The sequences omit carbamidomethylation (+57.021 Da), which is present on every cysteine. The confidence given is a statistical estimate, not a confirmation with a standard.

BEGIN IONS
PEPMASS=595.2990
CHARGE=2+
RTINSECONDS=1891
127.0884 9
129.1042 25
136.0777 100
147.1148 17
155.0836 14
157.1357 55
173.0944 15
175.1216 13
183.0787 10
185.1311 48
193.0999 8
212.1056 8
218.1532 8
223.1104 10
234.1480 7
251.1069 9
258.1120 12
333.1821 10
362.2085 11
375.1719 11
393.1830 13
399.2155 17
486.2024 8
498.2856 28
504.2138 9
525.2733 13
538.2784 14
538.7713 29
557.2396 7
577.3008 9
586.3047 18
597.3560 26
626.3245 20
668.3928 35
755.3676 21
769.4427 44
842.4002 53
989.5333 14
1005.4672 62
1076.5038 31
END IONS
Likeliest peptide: IAYSETYQSK
Certainty: 0.99
Lower-ranked matches: -
Mods: none
Formula: C53H80N12O19
Theoretical neutral mass: 1188.5663 Da
Cleavages seen: 9 of 9
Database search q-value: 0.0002
Organism: Carnobacterium maltaromaticum
Neutral mass: 1188.583 Da
Residues the ladder does not order: none
Peak labels:
136.0777 immonium Y
1005.4672 y8
157.1357 a2
842.4002 y7
185.1311 b2
1076.5038 y9
129.1042 y1-H2O
755.3676 y6
626.3245 y5
147.1148 y1
525.2733 y4
393.1830 internal TYQ
362.2085 y3
375.1719 internal TYQ-H2O
223.1104 internal YS-CO
251.1069 internal YS
234.1480 y2
Apparently also in the isolation window: EAGYTAVVSHR (2+), giving y1 175.1216, b3 258.1120, y3 399.2155, y4 498.2856, y5 597.3560, y6 668.3928, y7 769.4427, y9 989.5333

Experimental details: Recorded for this sample: material: bacterial cells; medium: meat simulation medium; time: exponential growth phase. Digestion of the proteins employed trypsin. Recorded with HCD fragmentation (instrument: Q Exactive HF-X).